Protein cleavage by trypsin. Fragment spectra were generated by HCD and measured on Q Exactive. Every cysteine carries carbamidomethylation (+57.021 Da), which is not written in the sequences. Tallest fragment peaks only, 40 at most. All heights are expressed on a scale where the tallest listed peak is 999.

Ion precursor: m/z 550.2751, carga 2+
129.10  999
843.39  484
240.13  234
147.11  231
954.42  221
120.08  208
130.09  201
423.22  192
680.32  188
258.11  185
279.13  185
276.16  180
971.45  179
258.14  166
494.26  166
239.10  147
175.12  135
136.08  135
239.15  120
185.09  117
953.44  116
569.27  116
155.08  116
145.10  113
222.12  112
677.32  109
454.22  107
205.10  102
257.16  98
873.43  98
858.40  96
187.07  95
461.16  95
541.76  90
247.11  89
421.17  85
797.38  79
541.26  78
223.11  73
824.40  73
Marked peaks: none
Peptide call: no peptide assigned